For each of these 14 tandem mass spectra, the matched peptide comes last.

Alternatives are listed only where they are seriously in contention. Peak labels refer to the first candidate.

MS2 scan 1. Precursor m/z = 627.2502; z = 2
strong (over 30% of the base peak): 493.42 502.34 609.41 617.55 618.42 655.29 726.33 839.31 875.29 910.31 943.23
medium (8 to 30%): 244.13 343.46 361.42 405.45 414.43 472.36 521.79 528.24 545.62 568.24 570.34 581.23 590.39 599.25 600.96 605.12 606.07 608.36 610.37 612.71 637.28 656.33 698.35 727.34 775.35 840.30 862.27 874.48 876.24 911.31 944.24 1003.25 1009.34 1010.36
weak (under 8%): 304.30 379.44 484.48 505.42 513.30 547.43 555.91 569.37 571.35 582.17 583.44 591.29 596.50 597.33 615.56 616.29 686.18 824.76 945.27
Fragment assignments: 304.30 (y2 +ER) | 568.24 (y4 +YT) | 655.29 (y5 +S) | 726.33 (y6 +A) | 875.29 (y7 +C(+45.99)) | 1003.25 (y8 +Q) | 502.34 (y8++) | 545.62 (y9++ +S) | 528.24 (b4) | 599.25 (b5 +A) | 686.18 (b6 +S) | 637.28 (y5-H2O) | 581.23 (b5-H2O) | 618.42 (parent-H2O++) | 569.37 (y4 isotope) | 656.33 (y5 isotope) | 727.34 (y6 isotope) | 876.24 (y7 isotope)
Top hit: YSQC(+45.99)ASYTER (prob. 99%)
Precursor mass error: +0.5 ppm
Share of listed intensity explained: 38%
Protein match: Uncharacterized protein (BEMITA_LOCUS7803, A0A9P0AEA2)
Position in protein: 296-305

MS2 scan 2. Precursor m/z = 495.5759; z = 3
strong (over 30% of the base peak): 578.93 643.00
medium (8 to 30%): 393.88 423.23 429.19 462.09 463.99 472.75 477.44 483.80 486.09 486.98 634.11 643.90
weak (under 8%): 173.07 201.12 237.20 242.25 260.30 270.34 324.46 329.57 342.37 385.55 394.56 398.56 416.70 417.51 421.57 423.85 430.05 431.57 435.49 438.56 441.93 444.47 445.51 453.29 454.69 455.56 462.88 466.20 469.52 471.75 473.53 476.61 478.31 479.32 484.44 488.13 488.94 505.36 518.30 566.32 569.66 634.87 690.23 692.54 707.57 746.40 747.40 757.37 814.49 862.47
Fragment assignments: 518.30 (y5) | 690.23 (y7 +GD) | 423.85 (y8++ +R) | 505.36 (y9++ +Y) | 578.93 (y10++ +F) | 643.00 (y11++ +Q) | 429.19 (y11+++) | 201.12 (b2 +AE) | 173.07 (a2)
Top hit: AEQFYRGDGEGKK (prob. 99%)
Precursor mass error: +0.2 ppm
Share of listed intensity explained: 36%
Protein match: 2-oxoglutarate dehydrogenase complex component E1 (BEMITA_LOCUS5149, A0A9P0F2D5)
Position in protein: 401-413

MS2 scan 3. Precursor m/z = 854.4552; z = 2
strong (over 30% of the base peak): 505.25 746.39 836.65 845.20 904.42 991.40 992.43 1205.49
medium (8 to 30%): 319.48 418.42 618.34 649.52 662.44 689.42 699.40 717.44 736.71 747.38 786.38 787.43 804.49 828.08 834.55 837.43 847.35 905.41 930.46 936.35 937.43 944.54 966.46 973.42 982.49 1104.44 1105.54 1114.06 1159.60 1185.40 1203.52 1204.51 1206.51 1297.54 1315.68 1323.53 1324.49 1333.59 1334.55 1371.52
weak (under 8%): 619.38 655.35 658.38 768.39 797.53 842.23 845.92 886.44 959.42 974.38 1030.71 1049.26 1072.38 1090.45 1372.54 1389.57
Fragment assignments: 418.42 (y4) | 505.25 (y5 +S) | 618.34 (y6 +L) | 689.42 (y7 +A) | 746.39 (y8 +G) | 847.35 (y9 +T) | 904.42 (y10 +G) | 991.40 (y11 +S) | 1104.44 (y12 +L) | 1205.49 (y13 +T) | 1333.59 (y14 +Q) | 717.44 (b7) | 804.49 (b8 +S) | 1090.45 (b12) | 1203.52 (b13 +L) | 1389.57 (b15 +SV) | 886.44 (y10-H2O) | 973.42 (y11-H2O) | 1315.68 (y14-H2O) | 658.38 (y14-H2O++) | 699.40 (b7-H2O) | 786.38 (b8-H2O) | 944.54 (b10-H2O) | 1072.38 (b12-H2O) | 1371.52 (b15-H2O) | 845.20 (parent-H2O++) | 619.38 (y6 isotope) | 747.38 (y8 isotope) | 905.41 (y10 isotope) | 992.43 (y11 isotope) | 1105.54 (y12 isotope) | 1204.51 (b13 isotope) | 1206.51 (y13 isotope) | 1334.55 (y14 isotope)
Top hit: AFGVQTLSGTGALSVGSR (prob. 99%)
Precursor mass error: +0.4 ppm
Share of listed intensity explained: 68%
Protein match: Aspartate aminotransferase, cytoplasmic (BEMITA_LOCUS7730, A0A9P0AA42)
Position in protein: 100-117

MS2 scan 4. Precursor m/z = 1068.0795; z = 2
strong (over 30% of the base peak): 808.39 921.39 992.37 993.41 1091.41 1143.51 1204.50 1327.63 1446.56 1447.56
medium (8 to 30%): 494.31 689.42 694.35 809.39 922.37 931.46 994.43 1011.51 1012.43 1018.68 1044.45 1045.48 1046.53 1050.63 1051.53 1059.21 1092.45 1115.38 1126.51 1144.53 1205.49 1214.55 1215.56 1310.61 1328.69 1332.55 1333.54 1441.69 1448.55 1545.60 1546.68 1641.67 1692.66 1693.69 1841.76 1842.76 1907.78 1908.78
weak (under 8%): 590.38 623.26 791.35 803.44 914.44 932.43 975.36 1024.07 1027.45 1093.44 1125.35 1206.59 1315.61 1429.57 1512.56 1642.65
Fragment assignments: 494.31 (y4) | 623.26 (y5 +E) | 694.35 (y6 +A) | 808.39 (y7 +N) | 921.39 (y8 +I) | 992.37 (y9 +A) | 1091.41 (y10 +V) | 1204.50 (y11 +L) | 1332.55 (y12 +Q) | 1446.56 (y13 +N) | 1545.60 (y14 +V) | 1692.66 (y15 +F) | 1907.78 (y17 +SQ) | 1018.68 (y18++ +K) | 590.38 (b5) | 689.42 (b6 +V) | 803.44 (b7 +N) | 931.46 (b8 +Q) | 1044.45 (b9 +L) | 1143.51 (b10 +V) | 1214.55 (b11 +A) | 1327.63 (b12 +I) | 1441.69 (b13 +N) | 1641.67 (b15 +AE) | 1841.76 (b17 +AE) | 791.35 (y7-NH3) | 975.36 (y9-NH3) | 1315.61 (y12-NH3) | 1429.57 (y13-NH3) | 914.44 (b8-NH3) | 1027.45 (b9-NH3) | 1126.51 (b10-NH3) | 1310.61 (b12-NH3) | 1059.21 (parent-H2O++) | 809.39 (y7 isotope) | 922.37 (y8 isotope) | 932.43 (b8 isotope) | 993.41 (y9 isotope) | 1045.48 (b9 isotope) | 1092.45 (y10 isotope) | 1144.53 (b10 isotope) | 1205.49 (y11 isotope) | 1215.56 (b11 isotope) | 1328.69 (b12 isotope) | 1333.54 (y12 isotope) | 1447.56 (y13 isotope) | 1546.68 (y14 isotope) | 1642.65 (b15 isotope) | 1842.76 (b17 isotope) | 1908.78 (y17 isotope)
Top hit: VKSQFVNQLVAINAEAEFK (prob. 99%)
Precursor mass error: +1.0 ppm
Share of listed intensity explained: 88%
Protein match: Voltage-dependent anion-selective channel (BEMITA_LOCUS10829, A0A9P0G139)
Position in protein: 121-139

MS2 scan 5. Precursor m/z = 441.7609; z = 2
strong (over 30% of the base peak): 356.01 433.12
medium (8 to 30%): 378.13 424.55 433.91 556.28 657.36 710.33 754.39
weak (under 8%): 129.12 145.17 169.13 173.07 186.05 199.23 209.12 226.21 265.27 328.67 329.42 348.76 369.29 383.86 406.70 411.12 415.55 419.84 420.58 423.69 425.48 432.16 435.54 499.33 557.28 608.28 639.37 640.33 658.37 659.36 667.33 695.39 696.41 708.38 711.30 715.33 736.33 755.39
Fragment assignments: 499.33 (y4) | 556.28 (y5 +G) | 657.36 (y6 +T) | 754.39 (y7 +P) | 378.13 (y7++) | 226.21 (b2 +KP) | 639.37 (y6-H2O) | 209.12 (b2-NH3) | 433.12 (parent-H2O++) | 557.28 (y5 isotope) | 658.37 (y6 isotope) | 755.39 (y7 isotope)
Top hit: KPTGPLNR (prob. 99%)
Precursor mass error: -1.2 ppm
Share of listed intensity explained: 52%
Protein match: Tropomodulin (BEMITA_LOCUS13714, A0A9P0G526)
Position in protein: 95-102

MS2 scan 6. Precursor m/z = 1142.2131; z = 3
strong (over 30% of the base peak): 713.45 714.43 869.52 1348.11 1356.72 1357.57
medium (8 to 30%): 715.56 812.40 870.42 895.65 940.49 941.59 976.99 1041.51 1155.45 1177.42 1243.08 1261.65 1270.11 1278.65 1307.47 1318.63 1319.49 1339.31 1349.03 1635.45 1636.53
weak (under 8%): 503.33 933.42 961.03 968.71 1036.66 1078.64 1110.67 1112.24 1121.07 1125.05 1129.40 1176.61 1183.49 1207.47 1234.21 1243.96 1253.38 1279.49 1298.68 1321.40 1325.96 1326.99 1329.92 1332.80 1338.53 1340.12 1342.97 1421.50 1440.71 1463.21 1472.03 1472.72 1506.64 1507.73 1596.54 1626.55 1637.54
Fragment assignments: 503.33 (y4) | 713.45 (y6 +PL) | 812.40 (y7 +V) | 869.52 (y8 +G) | 940.49 (y9 +A) | 1041.51 (y10 +T) | 1155.45 (y11 +N) | 1318.63 (y12 +Y) | 1506.64 (y14 +ST) | 895.65 (y17++ +PDA) | 976.99 (y18++ +Y) | 1176.61 (y21++ +RQD) | 1261.65 (y23++ +GI) | 1357.57 (b12) | 1472.72 (b13 +D) | 1243.08 (b22++) | 1278.65 (b23++ +A) | 1307.47 (b24++ +G) | 1356.72 (b25++ +V) | 1183.49 (b21-H2O++) | 714.43 (y6 isotope) | 870.42 (y8 isotope) | 941.59 (y9 isotope) | 1319.49 (y12 isotope) | 1507.73 (y14 isotope)
Top hit: ITDTDNNEGIRQDYPDASTYNTAGVPLSQLR (prob. 99%)
Precursor mass error: -0.1 ppm
Share of listed intensity explained: 61%
Protein match: PDZ domain-containing protein (BEMITA_LOCUS6647, A0A9P0A9I9)
Position in protein: 1678-1708

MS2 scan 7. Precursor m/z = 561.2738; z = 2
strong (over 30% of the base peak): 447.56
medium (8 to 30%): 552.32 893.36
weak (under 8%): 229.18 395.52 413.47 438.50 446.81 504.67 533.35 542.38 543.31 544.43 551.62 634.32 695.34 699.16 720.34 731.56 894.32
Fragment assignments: 695.34 (y6) | 893.36 (y8 +PT) | 447.56 (y8++) | 438.50 (y8-H2O++) | 552.32 (parent-H2O++) | 894.32 (y8 isotope)
Top hit: LDPTGEQYAK (prob. 90%)
Precursor mass error: -6.2 ppm
Share of listed intensity explained: 79%

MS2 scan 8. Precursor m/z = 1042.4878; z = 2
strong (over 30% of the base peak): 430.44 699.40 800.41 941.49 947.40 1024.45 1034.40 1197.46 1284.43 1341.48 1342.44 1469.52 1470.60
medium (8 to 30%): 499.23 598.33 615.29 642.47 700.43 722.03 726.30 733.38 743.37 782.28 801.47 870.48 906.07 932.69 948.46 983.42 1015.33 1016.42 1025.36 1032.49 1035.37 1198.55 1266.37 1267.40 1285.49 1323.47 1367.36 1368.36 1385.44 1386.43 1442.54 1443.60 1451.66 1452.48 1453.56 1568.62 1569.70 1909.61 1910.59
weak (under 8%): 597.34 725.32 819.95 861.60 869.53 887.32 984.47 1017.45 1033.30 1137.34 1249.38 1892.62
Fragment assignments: 430.44 (y4) | 642.47 (y6 +PD) | 699.40 (y7 +G) | 947.40 (y9 +FT) | 1034.40 (y10 +S) | 1197.46 (y11 +Y) | 1341.48 (y13 +GS) | 1469.52 (y14 +Q) | 1568.62 (y15 +V) | 870.48 (y17++ +GN) | 906.07 (y18++ +A) | 941.49 (y19++ +A) | 615.29 (b7) | 743.37 (b8 +Q) | 887.32 (b10 +GS) | 1137.34 (b12 +YS) | 1385.44 (b14 +FT) | 1442.54 (b15 +G) | 1909.61 (b20) | 1323.47 (y13-H2O) | 1451.66 (y14-H2O) | 861.60 (y17-H2O++) | 499.23 (b6-NH3) | 597.34 (b7-H2O) | 598.33 (b7-NH3) | 725.32 (b8-H2O) | 726.30 (b8-NH3) | 869.53 (b10-H2O) | 1032.49 (b11-H2O) | 1266.37 (b13-H2O) | 1367.36 (b14-H2O) | 1368.36 (b14-NH3) | 1892.62 (b20-NH3) | 782.28 (b9-H2O or y8-H2O) | 800.41 (y8 or b9) | 1267.40 (b13-NH3 or y12-NH3) | 1284.43 (y12 or b13) | 700.43 (y7 isotope) | 948.46 (y9 isotope) | 1035.37 (y10 isotope) | 1198.55 (y11 isotope) | 1342.44 (y13 isotope) | 1386.43 (b14 isotope) | 1443.60 (b15 isotope) | 1470.60 (y14 isotope) | 1569.70 (y15 isotope) | 1910.59 (b20 isotope)
Top hit: SDAAGNVQGSYSFTGPDGVVR (prob. 99%)
Precursor mass error: +0.2 ppm
Share of listed intensity explained: 82%
Protein match: Cuticular protein (BEMITA_LOCUS11391, A0A9P0AHE9)
Position in protein: 483-503

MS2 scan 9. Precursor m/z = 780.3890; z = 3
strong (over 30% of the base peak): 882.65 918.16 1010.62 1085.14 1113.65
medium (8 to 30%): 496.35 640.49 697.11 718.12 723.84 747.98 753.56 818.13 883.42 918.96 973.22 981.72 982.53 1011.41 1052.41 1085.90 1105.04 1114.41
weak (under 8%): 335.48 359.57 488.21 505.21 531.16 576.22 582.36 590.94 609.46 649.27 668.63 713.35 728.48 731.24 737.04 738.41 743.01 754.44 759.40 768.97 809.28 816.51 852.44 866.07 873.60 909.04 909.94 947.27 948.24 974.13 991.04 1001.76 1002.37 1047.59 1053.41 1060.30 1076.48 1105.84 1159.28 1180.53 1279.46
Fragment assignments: 496.35 (y4) | 609.46 (y5 +L) | 738.41 (y6 +E) | 852.44 (y7 +N) | 1052.41 (y9 +AE) | 1180.53 (y10 +Q) | 590.94 (y10++) | 640.49 (y11++ +V) | 697.11 (y12++ +I) | 753.56 (y13++ +L) | 818.13 (y14++ +E) | 882.65 (y15++ +E) | 918.16 (y16++ +A) | 1010.62 (y18++ +GQ) | 1085.14 (y19++ +C(+45.99)) | 723.84 (y19+++) | 1113.65 (y20++ +G) | 505.21 (b5) | 576.22 (b6 +A) | 947.27 (b9 +EEL) | 866.07 (b16++) | 991.04 (b18++ +LH) | 1047.59 (b19++ +L) | 973.22 (y17-H2O++) | 488.21 (b5-NH3) | 948.24 (b9 isotope) | 1053.41 (y9 isotope)
Top hit: IGC(+45.99)GQAEELIVQAENELHLAR (prob. 99%)
Precursor mass error: +1.8 ppm
Share of listed intensity explained: 66%
Protein match: NADH dehydrogenase [ubiquinone] 1 alpha subcomplex subunit 5 (BEMITA_LOCUS3061, A0A9P0EXS6)
Position in protein: 74-94

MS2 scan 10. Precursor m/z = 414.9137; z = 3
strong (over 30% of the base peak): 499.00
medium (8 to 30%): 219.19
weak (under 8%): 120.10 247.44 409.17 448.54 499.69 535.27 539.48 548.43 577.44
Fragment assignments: 535.27 (y4) | 448.54 (y8++) | 499.00 (y9++ +T) | 539.48 (y10-H2O++) | 219.19 (a2) | 409.17 (parent-H2O+++)
Top hit: FVTAFAAFLKK (prob. 90%)
Precursor mass error: +1.6 ppm
Share of listed intensity explained: 88%
Protein match: Ribosomal protein S19 (BEMITA_LOCUS3820, A0A9P0EYL9)
Position in protein: 15-25

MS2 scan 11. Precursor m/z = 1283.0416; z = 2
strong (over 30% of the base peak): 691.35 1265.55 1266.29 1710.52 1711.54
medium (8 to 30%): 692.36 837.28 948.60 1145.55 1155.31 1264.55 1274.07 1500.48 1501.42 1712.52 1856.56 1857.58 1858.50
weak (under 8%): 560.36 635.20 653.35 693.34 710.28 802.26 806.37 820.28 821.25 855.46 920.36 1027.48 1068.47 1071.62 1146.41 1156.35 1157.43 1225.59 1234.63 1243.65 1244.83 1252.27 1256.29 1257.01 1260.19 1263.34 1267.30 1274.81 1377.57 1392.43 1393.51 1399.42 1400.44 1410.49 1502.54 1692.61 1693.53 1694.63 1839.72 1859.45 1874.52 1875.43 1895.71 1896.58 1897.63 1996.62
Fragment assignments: 560.36 (y6) | 691.35 (y7 +M) | 806.37 (y8 +D) | 1068.47 (y10 +C(+45.99)L) | 1155.31 (y11 +S) | 1399.42 (y13 +DE) | 1500.48 (y14 +T) | 1710.52 (y16 +PI) | 1895.71 (y18 +GK) | 948.60 (y18++) | 1027.48 (y20++ +GT) | 1145.55 (y22++ +C(+45.99)S) | 1410.49 (b13) | 1874.52 (b17) | 1692.61 (y16-H2O) | 1693.53 (y16-NH3) | 710.28 (b7-NH3) | 837.28 (b8-H2O) | 1263.34 (b12-H2O) | 1264.55 (b12-NH3) | 1392.43 (b13-H2O) | 1393.51 (b13-NH3) | 1856.56 (b17-H2O) | 1857.58 (b17-NH3) | 1274.07 (parent-H2O++) | 692.36 (y7 isotope) | 1156.35 (y11 isotope) | 1400.44 (y13 isotope) | 1501.42 (y14 isotope) | 1694.63 (y16-NH3 isotope) | 1711.54 (y16 isotope) | 1858.50 (b17-NH3 isotope) | 1896.58 (y18 isotope)
Top hit: QFC(+45.99)SGTGKPITDESC(+45.99)LDMASGGLR (prob. 90%)
Precursor mass error: -5.9 ppm
Share of listed intensity explained: 66%
Protein match: Uncharacterized protein (BEMITA_LOCUS9629, A0A9P0CCI5)
Position in protein: 36-59

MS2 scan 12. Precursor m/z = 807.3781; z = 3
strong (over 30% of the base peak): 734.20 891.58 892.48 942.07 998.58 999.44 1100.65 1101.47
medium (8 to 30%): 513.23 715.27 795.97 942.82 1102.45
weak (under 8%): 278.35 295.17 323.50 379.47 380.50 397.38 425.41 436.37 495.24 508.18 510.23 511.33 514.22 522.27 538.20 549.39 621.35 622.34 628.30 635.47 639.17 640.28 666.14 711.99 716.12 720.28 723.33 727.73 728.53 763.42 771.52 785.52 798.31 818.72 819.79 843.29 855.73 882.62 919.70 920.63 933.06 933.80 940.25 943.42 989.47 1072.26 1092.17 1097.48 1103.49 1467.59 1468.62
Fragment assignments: 1097.48 (y9) | 549.39 (y9++) | 891.58 (y16++) | 942.07 (y17++ +T) | 1100.65 (y20++ +GFI) | 734.20 (y20+++) | 538.20 (b5) | 711.99 (b14++) | 621.35 (b6-H2O) | 715.27 (y19+++ or b20-H2O+++) | 998.58 (y8 or y18++) | 622.34 (b6-H2O isotope)
Top hit: GYGFITPDDGGKDVFC(+45.99)HFSAIK (prob. 90%)
Precursor mass error: +6.1 ppm
Share of listed intensity explained: 49%
Protein match: CSD domain-containing protein (BEMITA_LOCUS9841, A0A9P0CFB4)
Position in protein: 38-59

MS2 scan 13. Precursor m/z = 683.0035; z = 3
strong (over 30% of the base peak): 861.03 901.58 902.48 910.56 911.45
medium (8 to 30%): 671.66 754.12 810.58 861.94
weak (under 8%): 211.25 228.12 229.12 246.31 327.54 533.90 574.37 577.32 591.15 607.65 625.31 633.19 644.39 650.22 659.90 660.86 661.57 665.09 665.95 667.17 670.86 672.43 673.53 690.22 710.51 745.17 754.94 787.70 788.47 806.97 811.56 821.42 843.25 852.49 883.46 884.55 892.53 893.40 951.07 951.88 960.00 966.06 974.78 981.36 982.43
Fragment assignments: 246.31 (y2 +VK) | 533.90 (y10++) | 659.90 (y12++ +HD) | 754.12 (y14++ +ST) | 810.58 (y15++ +L) | 861.03 (y16++ +T) | 910.56 (y17++ +V) | 974.78 (y18++ +Q) | 650.22 (y18+++) | 228.12 (b2 +VQ) | 901.58 (b17++) | 951.07 (b18++ +V) | 211.25 (b2-NH3) | 892.53 (b17-H2O++)
Top hit: VQVTLSTHDC(+45.99)GGLSNKDVK (prob. 99%)
Precursor mass error: +0.6 ppm
Share of listed intensity explained: 64%
Protein match: 4a-hydroxytetrahydrobiopterin dehydratase (BEMITA_LOCUS4308, A0A9P0A6M0)
Position in protein: 109-127

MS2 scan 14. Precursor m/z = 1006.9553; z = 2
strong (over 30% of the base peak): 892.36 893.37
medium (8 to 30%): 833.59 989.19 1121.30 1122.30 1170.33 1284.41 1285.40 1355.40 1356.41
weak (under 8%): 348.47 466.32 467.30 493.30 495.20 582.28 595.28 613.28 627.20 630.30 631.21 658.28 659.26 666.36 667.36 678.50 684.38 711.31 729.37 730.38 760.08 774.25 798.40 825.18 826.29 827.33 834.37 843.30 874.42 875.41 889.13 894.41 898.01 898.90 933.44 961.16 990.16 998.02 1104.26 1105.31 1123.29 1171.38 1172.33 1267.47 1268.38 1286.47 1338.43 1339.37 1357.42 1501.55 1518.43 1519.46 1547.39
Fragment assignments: 466.32 (y3 +YKR) | 595.28 (y4 +E) | 666.36 (y5 +A) | 892.36 (y7 +PE) | 1170.33 (y9 +YD) | 1284.41 (y10 +N) | 1355.40 (y11 +A) | 1518.43 (y12 +Y) | 760.08 (y12++) | 833.59 (y13++ +F) | 898.01 (y14++ +E) | 933.44 (y15++ +A) | 658.28 (b5) | 729.37 (b6 +A) | 843.30 (b7 +N) | 1121.30 (b9 +YD) | 1267.47 (y10-NH3) | 1338.43 (y11-NH3) | 825.18 (b7-H2O) | 826.29 (b7-NH3) | 989.19 (b8-NH3) | 1104.26 (b9-NH3) | 659.26 (b5 isotope) | 667.36 (y5 isotope) | 730.38 (b6 isotope) | 827.33 (b7-NH3 isotope) | 893.37 (y7 isotope) | 990.16 (b8-NH3 isotope) | 1105.31 (b9-NH3 isotope) | 1122.30 (b9 isotope) | 1171.38 (y9 isotope) | 1268.38 (y10-NH3 isotope) | 1285.40 (y10 isotope) | 1339.37 (y11-NH3 isotope) | 1356.41 (y11 isotope) | 1519.46 (y12 isotope)
Top hit: FAEFYANYDPEAEYKR (prob. 99%)
Precursor mass error: +0.4 ppm
Share of listed intensity explained: 86%
Protein match: Mitochondrial cytochrome c oxidase subunit VIc/VIIs domain-containing protein (BEMITA_LOCUS5535, A0A9P0F074)
Position in protein: 52-67

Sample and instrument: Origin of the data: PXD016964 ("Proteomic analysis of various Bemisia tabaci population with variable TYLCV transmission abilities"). The sample under study is from Bemisia tabaci. Whole-body proteomes of nine laboratory-reared whitefly populations from two cryptic species (MEAM1 and MED) differing in their ability to transmit Tomato yellow leaf curl virus were compared. The aim was to find insect and bacterial symbiont proteins associated with efficient virus transmission, with three biological and three technical replicates per population. Experimental condition: material: whole adult insects; medium: cotton seedlings. The sample was digested using trypsin. Tandem mass spectra were obtained on LTQ Orbitrap Velos. Expect fragment mass errors of up to 0.5 m/z.